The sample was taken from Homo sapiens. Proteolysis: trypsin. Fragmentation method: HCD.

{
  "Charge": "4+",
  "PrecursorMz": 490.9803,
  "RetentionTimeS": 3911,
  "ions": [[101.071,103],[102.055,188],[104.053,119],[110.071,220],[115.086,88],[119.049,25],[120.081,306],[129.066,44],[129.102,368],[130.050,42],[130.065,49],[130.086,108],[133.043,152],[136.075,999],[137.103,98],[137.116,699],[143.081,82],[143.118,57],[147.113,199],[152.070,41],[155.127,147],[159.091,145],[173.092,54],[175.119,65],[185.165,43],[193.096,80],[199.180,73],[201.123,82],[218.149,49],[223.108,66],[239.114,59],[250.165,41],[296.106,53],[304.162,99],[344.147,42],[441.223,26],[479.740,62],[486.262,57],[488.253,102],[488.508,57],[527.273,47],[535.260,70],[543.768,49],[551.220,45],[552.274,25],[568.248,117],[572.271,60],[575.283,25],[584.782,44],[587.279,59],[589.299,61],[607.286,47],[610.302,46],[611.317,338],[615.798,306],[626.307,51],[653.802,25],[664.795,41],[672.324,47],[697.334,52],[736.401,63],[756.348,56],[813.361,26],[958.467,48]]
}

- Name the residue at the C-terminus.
  Lysine, written K.

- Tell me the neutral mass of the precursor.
  The expression (m/z − 1.00728) × 4 evaluates to 1959.892 Da.

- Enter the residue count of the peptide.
  A total of 17 residues.

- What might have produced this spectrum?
  - THSQGGYGSQGYKYNWK | high

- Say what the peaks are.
  y1 (147.113), y4 (610.302), y7 (958.467), y7^2 (479.740), y8^2 (543.768), y9^2 (587.279), y10^2 (615.798), y11^2 (697.334), b2 (239.114), b6 (568.248), y1-H2O (129.102), y1-NH3 (130.086), y8-NH3^2 (535.260), y10-NH3^2 (607.286), b6-NH3 (551.220), immonium Q (101.071), immonium H (110.071), immonium Y (136.075), immonium W (159.091)

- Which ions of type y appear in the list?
  y1, y4, y7, y8, y9, y10 and y11.

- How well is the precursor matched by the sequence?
  The mass error is +2.9 ppm, as the calculated m/z is 490.9789.

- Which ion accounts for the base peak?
  The ion observed at m/z 136.075 is immonium Y. It represents the immonium ion of tyrosine.

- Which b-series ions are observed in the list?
  b2 and b6.